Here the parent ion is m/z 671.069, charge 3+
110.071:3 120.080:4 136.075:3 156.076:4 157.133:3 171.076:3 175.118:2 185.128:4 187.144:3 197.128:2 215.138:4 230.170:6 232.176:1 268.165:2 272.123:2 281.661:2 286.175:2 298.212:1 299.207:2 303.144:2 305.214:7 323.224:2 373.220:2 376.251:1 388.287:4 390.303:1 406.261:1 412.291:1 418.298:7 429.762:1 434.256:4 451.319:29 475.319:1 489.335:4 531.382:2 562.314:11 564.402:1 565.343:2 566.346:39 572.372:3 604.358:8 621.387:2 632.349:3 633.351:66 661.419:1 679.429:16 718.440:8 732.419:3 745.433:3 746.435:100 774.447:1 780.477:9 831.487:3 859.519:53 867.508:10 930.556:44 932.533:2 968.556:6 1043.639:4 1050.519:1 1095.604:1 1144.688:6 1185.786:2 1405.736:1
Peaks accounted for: 451.319 = y1+ | 566.346 = y2+ | 679.429 = y3+ | 780.477 = y4+ | 867.508 = y5+ | 968.556 = y6+ | 434.256 = b1+ | 562.314 = b2+ | 633.351 = b3+ | 746.435 = b4+ | 859.519 = b5+ | 930.556 = b6+ | 1043.639 = b7+ | 1144.688 = b8+ | 661.419 = y3-H2O+ | 406.261 = a1+ | 718.440 = a4+ | 157.133 = int. AI-CO | 185.128 = int. AI | 187.144 = int. LT-CO | 197.128 = int. LT-H2O | 215.138 = int. LT | 268.165 = int. ALT-H2O | 286.175 = int. ALT | 298.212 = int. AIL | 305.214 = intact tag
Peptide: (tmtpro)-EQAILALTSTLDK(tmtpro)
How sure: 99%
Molecular formula: C77[13C]14H157N17[15N]4O28; Matched intensity: 82%; Bond coverage: 12 of 12; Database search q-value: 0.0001; Protein match: Protein OS-9 (Os9, Q8K2C7); Position in protein: 492-504

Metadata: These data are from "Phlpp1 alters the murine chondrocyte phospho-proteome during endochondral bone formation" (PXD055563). Sample source (organism): Mus musculus. Experimental condition: material: chondrocytes; extract: total protein (unenriched); fraction: 12. Digestion was done with trypsin. Acquisition instrument: Orbitrap Fusion Lumos.